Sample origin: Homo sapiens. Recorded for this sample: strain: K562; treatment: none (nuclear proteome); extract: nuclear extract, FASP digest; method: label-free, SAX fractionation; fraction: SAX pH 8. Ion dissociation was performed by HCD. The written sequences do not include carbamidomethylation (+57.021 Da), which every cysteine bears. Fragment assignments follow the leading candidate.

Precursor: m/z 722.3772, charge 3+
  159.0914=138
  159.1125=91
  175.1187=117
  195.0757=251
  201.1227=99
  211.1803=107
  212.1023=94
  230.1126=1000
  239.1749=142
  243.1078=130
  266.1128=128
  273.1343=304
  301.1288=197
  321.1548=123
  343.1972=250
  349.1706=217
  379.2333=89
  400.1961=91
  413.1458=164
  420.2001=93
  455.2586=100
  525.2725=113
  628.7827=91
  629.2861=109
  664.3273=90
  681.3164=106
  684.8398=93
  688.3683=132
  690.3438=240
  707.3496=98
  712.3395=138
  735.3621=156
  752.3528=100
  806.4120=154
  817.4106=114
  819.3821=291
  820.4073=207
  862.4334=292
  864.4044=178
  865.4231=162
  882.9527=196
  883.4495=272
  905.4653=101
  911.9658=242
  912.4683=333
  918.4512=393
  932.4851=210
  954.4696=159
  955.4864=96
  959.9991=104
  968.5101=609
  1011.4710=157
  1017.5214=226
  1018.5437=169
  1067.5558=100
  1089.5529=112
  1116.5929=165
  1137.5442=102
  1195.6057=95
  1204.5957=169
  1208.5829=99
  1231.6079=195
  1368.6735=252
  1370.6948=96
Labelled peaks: {"y3": 349.1706, "y6": 690.3438, "y7": 819.3821, "y8": 918.4512, "y9": 1017.5214, "y10": 1116.5929, "y11": 1231.6079, "y12": 1368.6735, "y12++": 684.8398, "y15++": 862.4334, "y16++": 911.9658, "y17++": 968.5101, "b2": 230.1126, "b3": 343.1972, "b9++": 525.2725, "y17-NH3++": 959.9991, "b2-H2O": 212.1023, "LS internal": 201.1227, "NQ internal": 243.1078, "QLVN internal": 455.2586, "y16++ isotope": 912.4683}
Suggested sequence: TQLVNQLHDVVVENNLSDK
Posterior probability: 99%
Not ruled out: none found
PTMs: none
Chemical formula: C92H153N27O33
From protein: Replication factor C subunit 4 (RFC4, P35249)
Protein positions: 304-322